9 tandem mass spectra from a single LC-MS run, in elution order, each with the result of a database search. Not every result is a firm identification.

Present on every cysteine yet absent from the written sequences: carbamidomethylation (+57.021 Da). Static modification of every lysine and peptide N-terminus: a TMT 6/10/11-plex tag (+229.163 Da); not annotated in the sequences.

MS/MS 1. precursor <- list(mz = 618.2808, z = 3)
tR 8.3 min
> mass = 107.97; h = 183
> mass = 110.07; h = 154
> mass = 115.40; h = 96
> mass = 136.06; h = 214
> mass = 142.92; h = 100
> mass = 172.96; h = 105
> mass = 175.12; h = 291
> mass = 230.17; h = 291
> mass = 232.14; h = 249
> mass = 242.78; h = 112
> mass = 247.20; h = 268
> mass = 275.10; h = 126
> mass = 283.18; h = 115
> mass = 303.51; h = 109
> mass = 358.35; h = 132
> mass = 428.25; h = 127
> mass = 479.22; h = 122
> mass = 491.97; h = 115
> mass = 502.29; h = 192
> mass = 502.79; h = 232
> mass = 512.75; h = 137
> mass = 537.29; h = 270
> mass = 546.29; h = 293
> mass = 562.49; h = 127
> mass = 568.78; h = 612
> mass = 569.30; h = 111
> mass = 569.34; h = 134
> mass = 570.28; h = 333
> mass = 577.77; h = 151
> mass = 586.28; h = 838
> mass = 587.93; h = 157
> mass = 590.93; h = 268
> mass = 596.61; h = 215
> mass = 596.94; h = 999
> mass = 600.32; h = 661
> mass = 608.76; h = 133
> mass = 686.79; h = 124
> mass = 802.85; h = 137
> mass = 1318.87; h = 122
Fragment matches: -
Candidates: no peptide assigned

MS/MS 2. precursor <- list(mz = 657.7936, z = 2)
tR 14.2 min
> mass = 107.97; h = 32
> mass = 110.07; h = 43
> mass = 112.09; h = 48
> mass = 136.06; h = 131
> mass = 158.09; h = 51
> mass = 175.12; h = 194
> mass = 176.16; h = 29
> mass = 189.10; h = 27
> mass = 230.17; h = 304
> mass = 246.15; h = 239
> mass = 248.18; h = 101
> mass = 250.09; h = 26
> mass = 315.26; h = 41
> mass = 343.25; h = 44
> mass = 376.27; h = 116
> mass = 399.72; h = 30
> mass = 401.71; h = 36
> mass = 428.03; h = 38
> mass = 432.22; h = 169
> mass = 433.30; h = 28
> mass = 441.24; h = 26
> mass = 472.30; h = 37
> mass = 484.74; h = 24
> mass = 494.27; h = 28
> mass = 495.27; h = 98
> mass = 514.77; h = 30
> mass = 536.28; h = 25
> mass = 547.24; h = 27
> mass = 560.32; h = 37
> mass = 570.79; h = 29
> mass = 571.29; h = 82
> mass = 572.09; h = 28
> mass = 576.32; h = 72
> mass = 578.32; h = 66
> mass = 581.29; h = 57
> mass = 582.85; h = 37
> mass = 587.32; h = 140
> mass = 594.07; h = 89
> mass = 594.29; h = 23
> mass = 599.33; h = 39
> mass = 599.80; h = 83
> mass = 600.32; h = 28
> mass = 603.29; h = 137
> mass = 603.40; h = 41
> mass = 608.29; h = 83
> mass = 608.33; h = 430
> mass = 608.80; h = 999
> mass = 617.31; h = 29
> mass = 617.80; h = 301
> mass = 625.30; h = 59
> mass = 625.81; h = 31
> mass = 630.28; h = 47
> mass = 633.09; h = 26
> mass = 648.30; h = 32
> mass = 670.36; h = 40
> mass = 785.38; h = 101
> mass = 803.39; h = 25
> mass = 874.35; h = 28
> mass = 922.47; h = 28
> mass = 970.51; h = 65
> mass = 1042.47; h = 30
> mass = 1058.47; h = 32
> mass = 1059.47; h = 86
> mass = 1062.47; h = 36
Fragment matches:
175.12,y1 +R
432.22,y3 +QE
547.24,y4 +D
343.25,b1 +I
472.30,b2 +E
587.32,b3 +D
158.09,y1-NH3
630.28,y5-H3PO4
874.35,y7-H3PO4
670.36,b4-H3PO4
785.38,b5-H3PO4
315.26,a1
608.80,parent-H3PO4²⁺
112.09,imm. R-NH3
230.17,cleaved tag
Candidates:
- IEDT(ph)DQER: 0.85
Molecular formula: C47[13C]4H85N13[15N]O24P
Theoretical neutral mass: 1313.5703 Da
Error: +1.8 ppm
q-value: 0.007
Protein: Glutamate--tRNA ligase (gltX, Q97KC9)

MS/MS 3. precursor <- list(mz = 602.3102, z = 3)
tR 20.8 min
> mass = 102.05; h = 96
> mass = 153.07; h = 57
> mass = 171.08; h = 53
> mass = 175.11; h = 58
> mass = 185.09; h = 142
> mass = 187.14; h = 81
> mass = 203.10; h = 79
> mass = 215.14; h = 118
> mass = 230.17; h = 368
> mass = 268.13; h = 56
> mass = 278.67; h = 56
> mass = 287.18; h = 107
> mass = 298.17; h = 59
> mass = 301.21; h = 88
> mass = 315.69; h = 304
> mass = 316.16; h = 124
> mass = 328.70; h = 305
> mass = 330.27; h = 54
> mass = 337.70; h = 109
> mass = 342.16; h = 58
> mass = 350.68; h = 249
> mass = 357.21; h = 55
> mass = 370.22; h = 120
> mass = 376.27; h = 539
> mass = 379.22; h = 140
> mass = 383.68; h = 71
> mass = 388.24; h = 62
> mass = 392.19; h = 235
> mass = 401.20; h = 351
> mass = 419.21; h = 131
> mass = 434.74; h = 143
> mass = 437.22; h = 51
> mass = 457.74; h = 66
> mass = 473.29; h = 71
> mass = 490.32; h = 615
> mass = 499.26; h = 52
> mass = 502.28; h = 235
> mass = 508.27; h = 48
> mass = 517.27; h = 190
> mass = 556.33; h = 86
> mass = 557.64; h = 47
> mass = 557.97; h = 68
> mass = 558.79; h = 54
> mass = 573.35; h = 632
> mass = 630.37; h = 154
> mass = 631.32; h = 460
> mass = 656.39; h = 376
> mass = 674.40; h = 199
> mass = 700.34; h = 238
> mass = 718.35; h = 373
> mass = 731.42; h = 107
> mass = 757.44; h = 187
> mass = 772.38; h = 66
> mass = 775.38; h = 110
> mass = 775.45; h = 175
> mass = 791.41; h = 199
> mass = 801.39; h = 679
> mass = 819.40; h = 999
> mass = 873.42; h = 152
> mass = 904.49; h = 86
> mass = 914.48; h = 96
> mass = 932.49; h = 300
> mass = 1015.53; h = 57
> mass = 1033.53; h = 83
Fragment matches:
376.27,y1 +K
490.32,y2 +N
772.38,y4 +TT(ph)
873.42,y5 +T
437.22,y5²⁺
301.21,b1 +A
388.24,b2 +S
502.28,b3 +N
631.32,b4 +E
718.35,b5 +S
819.40,b6 +T
932.49,b7 +I
1033.53,b8 +T
473.29,y2-NH3
573.35,y3-H3PO4
287.18,y3-H3PO4²⁺
674.40,y4-H3PO4
337.70,y4-H3PO4²⁺
775.45,y5-H3PO4
700.34,b5-H2O
801.39,b6-H2O
914.48,b7-H2O
1015.53,b8-H2O
791.41,a6
904.49,a7
175.11,int. TT-CO
185.09,int. TT-H2O
187.14,int. TI-CO
203.10,int. TT
215.14,int. TI
102.05,imm. E
230.17,cleaved tag
Candidates:
- ASNESTITTT(ph)NK: 0.98
Molecular formula: C66[13C]8H128N17[15N]2O30P
Theoretical neutral mass: 1803.9021 Da
Error: +3.7 ppm
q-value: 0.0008
Protein: Probable serine/threonine-protein kinase CA_C1728 (CA_C1728, Q97IC2)

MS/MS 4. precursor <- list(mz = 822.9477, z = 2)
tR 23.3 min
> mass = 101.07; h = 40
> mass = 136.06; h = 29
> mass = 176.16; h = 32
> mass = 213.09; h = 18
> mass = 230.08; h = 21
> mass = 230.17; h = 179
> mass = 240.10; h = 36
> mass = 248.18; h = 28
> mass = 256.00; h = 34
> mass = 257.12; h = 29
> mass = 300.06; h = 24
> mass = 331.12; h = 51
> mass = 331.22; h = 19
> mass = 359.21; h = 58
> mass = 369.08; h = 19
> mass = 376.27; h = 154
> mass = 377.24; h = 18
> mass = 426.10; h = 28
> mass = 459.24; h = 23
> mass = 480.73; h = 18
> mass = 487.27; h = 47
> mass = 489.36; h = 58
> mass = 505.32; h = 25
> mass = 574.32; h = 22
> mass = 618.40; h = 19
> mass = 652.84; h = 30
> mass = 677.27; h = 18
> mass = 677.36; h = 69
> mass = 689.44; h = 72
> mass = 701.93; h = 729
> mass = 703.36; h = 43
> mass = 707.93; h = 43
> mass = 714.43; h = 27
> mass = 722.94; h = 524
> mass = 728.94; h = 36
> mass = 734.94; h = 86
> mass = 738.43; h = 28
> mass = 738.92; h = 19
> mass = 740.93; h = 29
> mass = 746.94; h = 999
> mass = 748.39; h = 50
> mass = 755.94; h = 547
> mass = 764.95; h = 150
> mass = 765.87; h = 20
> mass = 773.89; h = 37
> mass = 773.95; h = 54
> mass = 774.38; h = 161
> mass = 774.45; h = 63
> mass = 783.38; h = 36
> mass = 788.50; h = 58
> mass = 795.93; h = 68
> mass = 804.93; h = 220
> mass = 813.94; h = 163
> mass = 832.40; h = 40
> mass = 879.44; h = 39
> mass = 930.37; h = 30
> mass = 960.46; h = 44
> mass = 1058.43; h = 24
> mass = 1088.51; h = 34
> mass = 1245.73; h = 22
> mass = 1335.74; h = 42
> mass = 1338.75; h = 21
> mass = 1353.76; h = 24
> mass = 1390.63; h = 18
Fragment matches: -
Candidates: unidentified

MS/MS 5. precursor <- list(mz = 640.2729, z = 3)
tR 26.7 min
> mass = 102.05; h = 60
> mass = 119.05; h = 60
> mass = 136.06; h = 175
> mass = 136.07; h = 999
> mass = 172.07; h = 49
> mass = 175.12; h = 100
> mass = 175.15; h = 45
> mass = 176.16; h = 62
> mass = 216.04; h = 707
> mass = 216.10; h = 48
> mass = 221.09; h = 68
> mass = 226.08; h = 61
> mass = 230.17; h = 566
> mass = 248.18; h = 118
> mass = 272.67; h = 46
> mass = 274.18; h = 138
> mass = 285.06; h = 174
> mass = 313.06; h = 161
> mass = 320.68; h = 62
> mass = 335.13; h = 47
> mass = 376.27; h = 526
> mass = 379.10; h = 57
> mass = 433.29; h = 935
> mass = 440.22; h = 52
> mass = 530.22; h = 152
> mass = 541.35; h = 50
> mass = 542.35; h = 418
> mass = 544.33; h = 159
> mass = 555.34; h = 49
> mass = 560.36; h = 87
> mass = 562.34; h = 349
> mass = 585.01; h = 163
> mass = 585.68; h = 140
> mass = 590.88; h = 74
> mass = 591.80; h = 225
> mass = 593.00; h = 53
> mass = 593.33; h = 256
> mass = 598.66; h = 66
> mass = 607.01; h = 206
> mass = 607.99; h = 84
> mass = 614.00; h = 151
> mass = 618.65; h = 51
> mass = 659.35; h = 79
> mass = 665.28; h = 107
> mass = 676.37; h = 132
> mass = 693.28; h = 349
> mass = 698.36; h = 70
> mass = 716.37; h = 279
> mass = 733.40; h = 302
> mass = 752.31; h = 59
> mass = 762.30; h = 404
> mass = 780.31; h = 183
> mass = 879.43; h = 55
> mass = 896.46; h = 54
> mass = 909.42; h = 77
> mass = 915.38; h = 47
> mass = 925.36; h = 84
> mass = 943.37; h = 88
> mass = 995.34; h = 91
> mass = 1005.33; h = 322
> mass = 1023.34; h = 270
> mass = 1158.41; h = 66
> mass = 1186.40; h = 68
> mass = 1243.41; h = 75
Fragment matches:
376.27,y1 +K
433.29,y2 +G
562.34,y3 +E
676.37,y4 +N
733.40,y5 +G
896.46,y6 +Y
530.22,b2 +GY(ph)
693.28,b3 +Y
780.31,b4 +S
1023.34,b5 +Y(ph)
1186.40,b6 +Y
1243.41,b7 +G
544.33,y3-H2O
272.67,y3-H2O²⁺
659.35,y4-NH3
716.37,y5-NH3
879.43,y6-NH3
440.22,y6-NH3²⁺
762.30,b4-H2O
1005.33,b5-H2O
665.28,a3
752.31,a4
995.34,a5
1158.41,a6
221.09,int. YG
335.13,int. YGN
102.05,imm. E
136.07,imm. Y
216.04,imm. Y(ph)
230.17,cleaved tag
Candidates:
- GY(ph)YSY(ph)YGNEGK: 0.85
- GY(ph)YS(ph)YYGNEGK: 0.05
Molecular formula: C76[13C]8H119N15[15N]2O30P2
Theoretical neutral mass: 1917.7993 Da
Error: -1.3 ppm
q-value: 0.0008
Protein: non-specific protein-tyrosine kinase (CA_C3040, Q97ER8)

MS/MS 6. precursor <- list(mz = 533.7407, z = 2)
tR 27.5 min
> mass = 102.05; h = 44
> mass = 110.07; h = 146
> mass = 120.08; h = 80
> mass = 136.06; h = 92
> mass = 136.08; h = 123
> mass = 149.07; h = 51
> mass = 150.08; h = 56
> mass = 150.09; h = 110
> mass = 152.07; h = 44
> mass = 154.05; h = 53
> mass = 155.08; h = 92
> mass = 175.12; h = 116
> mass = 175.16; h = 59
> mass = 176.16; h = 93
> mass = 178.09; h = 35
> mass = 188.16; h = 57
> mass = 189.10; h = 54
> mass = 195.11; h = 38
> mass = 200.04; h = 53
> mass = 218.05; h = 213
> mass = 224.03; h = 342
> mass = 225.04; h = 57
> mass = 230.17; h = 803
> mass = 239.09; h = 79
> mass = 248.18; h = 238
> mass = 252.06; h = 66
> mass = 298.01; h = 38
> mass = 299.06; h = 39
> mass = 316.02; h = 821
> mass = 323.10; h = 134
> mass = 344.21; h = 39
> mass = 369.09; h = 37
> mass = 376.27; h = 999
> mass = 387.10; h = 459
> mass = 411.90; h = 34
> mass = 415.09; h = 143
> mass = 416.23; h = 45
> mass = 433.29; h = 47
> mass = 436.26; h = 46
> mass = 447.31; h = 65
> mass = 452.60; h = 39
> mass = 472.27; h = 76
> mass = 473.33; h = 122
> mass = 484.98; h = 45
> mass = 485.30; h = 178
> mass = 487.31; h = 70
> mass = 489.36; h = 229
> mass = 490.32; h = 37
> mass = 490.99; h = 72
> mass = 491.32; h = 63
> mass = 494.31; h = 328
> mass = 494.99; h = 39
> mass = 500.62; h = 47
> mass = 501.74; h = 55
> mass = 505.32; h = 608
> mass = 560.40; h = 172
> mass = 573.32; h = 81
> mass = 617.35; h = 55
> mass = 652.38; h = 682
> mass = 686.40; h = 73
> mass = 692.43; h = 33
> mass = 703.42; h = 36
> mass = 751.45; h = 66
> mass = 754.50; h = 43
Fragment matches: -
Candidates: unassigned

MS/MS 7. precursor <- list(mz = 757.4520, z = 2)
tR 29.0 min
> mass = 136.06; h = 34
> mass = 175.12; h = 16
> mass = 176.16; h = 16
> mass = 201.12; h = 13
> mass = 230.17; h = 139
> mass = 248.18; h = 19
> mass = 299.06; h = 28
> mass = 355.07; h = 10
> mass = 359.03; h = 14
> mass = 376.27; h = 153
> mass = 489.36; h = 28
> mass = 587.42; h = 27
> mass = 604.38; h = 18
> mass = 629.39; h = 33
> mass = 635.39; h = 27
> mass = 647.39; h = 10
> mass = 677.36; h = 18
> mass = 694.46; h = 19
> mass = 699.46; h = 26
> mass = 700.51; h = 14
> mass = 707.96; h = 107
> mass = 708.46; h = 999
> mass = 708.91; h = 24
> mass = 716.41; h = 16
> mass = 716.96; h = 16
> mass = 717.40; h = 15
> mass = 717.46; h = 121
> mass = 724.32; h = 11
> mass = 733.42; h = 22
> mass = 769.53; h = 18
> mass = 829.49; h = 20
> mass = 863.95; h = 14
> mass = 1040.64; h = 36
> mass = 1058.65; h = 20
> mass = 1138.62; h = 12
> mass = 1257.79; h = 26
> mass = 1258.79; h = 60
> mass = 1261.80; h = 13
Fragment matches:
376.27,y1 +K
647.39,y4 +VGD
587.42,b1 +K
700.51,b2 +I
1138.62,b6
716.41,y5-H3PO4
829.49,y6-H3PO4
769.53,b3-H3PO4
1040.64,b6-H3PO4
708.46,parent-H3PO4²⁺
230.17,cleaved tag
Candidates:
- KIS(ph)VGDK: 0.60

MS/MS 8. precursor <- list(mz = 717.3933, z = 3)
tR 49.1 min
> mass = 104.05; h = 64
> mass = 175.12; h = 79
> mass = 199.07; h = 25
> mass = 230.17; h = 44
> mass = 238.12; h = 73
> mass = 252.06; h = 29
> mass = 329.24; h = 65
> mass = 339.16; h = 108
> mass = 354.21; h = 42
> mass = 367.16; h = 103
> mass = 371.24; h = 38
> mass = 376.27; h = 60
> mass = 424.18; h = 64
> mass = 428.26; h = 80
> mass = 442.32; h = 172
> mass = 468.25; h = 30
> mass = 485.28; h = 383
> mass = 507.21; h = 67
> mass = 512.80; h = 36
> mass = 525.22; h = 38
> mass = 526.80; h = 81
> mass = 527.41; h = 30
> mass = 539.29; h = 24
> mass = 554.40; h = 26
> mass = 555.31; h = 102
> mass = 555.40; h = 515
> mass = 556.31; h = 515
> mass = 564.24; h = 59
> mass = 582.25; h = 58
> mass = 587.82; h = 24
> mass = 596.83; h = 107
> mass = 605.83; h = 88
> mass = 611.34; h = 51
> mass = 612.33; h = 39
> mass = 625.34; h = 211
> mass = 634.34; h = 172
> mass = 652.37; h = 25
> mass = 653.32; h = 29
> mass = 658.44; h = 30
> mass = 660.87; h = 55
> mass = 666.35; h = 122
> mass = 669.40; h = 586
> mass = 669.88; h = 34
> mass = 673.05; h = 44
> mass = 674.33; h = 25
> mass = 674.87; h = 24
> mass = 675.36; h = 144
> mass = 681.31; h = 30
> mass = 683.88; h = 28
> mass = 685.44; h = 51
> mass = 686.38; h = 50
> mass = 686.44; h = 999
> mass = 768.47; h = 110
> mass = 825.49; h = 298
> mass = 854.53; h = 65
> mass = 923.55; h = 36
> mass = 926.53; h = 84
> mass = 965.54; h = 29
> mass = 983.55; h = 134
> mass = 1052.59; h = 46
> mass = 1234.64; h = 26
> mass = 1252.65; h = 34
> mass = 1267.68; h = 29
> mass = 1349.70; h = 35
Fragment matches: -
Candidates: not identified

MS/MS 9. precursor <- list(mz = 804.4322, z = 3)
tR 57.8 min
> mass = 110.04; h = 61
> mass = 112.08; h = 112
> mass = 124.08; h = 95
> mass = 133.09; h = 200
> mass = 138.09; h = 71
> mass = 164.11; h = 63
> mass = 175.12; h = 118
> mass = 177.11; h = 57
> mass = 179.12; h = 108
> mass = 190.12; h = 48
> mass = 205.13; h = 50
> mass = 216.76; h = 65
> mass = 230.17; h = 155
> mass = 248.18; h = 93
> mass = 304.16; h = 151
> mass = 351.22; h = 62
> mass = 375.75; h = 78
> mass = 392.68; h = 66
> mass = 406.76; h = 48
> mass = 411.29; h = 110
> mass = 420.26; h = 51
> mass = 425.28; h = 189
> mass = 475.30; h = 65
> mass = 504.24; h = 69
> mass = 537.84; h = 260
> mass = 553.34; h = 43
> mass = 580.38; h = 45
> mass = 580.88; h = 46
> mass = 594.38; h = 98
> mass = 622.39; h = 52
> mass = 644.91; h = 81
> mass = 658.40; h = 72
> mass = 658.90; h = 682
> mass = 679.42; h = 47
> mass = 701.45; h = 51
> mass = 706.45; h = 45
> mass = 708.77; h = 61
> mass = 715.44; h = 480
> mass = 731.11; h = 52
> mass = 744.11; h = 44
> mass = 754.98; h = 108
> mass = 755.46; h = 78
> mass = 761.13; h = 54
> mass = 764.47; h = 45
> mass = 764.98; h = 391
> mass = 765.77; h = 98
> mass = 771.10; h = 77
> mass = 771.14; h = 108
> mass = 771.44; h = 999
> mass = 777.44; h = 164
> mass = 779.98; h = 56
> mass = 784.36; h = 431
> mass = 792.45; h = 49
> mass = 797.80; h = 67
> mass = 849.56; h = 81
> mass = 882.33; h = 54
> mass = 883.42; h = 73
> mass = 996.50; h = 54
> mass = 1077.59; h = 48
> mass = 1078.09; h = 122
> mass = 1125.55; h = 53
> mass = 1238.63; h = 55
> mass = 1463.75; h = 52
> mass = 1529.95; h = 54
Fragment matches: -
Candidates: no confident match

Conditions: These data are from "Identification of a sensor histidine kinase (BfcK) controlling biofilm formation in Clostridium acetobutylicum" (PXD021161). The sample was sourced from Clostridium acetobutylicum. Recorded for this sample: medium: P2 fermentation medium. Digestion protease: trypsin. The measurements used Q Exactive as the mass spectrometer and HCD for fragmentation.